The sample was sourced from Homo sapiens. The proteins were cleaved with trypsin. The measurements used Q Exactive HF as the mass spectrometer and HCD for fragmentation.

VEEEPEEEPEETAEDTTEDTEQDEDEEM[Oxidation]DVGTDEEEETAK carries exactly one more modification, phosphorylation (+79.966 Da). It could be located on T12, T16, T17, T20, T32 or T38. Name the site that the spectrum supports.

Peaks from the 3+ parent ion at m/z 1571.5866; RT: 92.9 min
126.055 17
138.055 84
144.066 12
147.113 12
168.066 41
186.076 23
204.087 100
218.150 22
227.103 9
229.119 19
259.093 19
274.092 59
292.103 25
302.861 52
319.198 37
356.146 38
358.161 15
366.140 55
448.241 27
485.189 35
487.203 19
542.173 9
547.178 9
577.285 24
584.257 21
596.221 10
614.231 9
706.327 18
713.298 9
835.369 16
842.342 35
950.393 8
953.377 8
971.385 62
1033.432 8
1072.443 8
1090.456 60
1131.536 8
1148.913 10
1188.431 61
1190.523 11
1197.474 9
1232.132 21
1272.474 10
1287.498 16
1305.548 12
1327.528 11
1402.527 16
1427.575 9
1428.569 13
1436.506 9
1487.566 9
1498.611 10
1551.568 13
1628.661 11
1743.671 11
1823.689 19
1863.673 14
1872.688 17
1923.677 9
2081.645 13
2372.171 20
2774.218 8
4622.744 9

T32 accounts for y3 at 319.198, y4 at 448.241 and y5 at 577.285, which T38 cannot do. T32 accounts for y10 at 1188.431, y11 at 1287.498 and y12 at 1402.527, which T20 cannot do. The site that agrees with y10 at 1188.431, y11 at 1287.498 and y12 at 1402.527 is T32 and not T17. Position of the modification: T32. Written out: VEEEPEEEPEETAEDTTEDTEQDEDEEM[Oxidation]DVGT[Phospho]DEEEETAK.

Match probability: 99%
What each peak is: 971.385 -> b8; 1188.431 -> y10; 1090.456 -> y10-H3PO4; 356.146 -> int EEP; 319.198 -> y3; 842.342 -> b7; 485.189 -> int EEEP; 448.241 -> y4; 577.285 -> y5; 218.150 -> y2; 584.257 -> b5; 487.203 -> b4; 229.119 -> b2; 706.327 -> y6; 1287.498 -> y11; 835.369 -> y7; 1402.527 -> y12; 358.161 -> b3; 1428.569 -> b12 isotope; 147.113 -> y1; 1498.611 -> b13; 713.298 -> b6; 1427.575 -> b12; 1197.474 -> b10; 1033.432 -> y9-H3PO4; 950.393 -> y8; 953.377 -> b8-H2O